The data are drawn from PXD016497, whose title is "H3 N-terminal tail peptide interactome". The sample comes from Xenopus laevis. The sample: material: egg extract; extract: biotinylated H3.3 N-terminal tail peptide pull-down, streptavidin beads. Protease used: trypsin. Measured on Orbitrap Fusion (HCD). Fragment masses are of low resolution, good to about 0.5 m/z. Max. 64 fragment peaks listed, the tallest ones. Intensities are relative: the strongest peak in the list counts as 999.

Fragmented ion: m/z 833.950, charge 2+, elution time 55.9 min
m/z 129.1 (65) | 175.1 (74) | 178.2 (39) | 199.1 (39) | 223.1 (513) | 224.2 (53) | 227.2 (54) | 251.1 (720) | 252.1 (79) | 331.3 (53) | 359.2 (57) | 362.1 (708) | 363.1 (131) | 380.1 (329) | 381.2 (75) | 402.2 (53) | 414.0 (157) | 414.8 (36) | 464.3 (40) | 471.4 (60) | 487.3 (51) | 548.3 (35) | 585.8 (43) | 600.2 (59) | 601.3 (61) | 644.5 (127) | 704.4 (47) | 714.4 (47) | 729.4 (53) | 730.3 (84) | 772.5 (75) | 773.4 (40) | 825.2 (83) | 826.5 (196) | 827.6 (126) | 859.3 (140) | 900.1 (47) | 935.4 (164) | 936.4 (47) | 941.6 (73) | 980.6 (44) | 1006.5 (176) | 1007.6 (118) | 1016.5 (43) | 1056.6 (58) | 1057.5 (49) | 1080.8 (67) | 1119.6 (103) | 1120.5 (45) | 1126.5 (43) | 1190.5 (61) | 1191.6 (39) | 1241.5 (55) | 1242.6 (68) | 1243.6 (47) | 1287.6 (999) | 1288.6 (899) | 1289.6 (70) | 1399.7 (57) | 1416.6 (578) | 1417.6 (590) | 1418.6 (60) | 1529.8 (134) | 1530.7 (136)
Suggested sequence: HLEPALAYQLELNR (prob. 0.99)
Modified residues: none | Monoisotopic mass: 1665.8839 Da | Bond coverage: 10 of 13 | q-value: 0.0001 | Protein match: acetyl-CoA carboxylase (LOC108715603, A0A1L8HZX3) | Location: 1459-1472 | Measured neutral mass: 1665.885 Da
Ion assignments:
  175.1 y1
  223.1 a2
  251.1 b2
  362.1 b3-18
  363.1 b3-18 isotope
  380.1 b3
  381.2 b3 isotope
  402.2 y3
  548.3 b5
  644.5 y11^2 or y5
  704.4 a7
  714.4 b7-18
  772.5 y6
  773.4 y6 isotope
  825.2 precursor-18^2
  935.4 y7
  936.4 y7 isotope
  1006.5 y8
  1007.6 y8 isotope
  1119.6 y9
  1120.5 y9 isotope
  1190.5 y10
  1191.6 y10 isotope
  1287.6 y11
  1288.6 y11 isotope
  1399.7 y12-17
  1416.6 y12
  1417.6 y12 isotope
  1529.8 y13
  1530.7 y13 isotope